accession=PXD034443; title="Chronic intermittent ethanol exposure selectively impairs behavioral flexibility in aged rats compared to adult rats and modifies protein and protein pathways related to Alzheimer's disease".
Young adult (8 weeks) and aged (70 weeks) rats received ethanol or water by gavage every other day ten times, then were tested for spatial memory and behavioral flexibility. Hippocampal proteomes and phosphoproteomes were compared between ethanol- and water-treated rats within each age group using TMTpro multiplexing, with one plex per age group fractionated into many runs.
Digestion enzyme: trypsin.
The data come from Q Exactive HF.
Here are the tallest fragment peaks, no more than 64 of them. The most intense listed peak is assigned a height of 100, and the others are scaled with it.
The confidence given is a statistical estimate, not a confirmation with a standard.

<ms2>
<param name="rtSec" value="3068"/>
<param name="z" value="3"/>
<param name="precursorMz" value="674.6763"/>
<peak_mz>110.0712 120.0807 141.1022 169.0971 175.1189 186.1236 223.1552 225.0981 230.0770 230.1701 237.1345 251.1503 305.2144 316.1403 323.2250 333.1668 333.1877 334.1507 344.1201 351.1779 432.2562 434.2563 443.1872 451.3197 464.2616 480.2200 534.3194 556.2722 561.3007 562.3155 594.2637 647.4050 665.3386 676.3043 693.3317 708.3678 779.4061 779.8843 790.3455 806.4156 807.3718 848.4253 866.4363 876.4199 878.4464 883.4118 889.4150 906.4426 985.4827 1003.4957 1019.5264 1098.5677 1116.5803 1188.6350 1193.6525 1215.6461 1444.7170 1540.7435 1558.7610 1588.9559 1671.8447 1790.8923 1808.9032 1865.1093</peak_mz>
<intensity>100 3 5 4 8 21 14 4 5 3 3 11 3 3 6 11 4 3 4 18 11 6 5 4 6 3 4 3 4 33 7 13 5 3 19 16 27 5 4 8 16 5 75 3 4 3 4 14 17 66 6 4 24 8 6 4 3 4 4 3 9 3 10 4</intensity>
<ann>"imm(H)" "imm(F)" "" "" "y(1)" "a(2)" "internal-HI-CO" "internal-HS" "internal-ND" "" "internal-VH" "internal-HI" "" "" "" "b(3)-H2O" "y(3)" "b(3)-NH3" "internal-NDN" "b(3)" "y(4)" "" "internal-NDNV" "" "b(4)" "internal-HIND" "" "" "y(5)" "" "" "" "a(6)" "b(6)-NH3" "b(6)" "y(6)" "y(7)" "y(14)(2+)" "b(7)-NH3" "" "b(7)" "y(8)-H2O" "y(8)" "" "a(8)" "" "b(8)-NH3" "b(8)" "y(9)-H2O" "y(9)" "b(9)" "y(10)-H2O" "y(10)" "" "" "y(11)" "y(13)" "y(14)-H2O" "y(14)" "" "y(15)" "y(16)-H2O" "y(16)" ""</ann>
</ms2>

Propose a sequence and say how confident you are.
1. NVHINDNVLHSAFEVGTR	confident, 99%

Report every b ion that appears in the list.
b3, b4, b6, b7, b8 and b9.

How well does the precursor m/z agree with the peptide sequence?
Theory gives m/z 674.6766; the error is then -0.4 ppm.

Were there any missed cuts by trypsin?
No site was missed.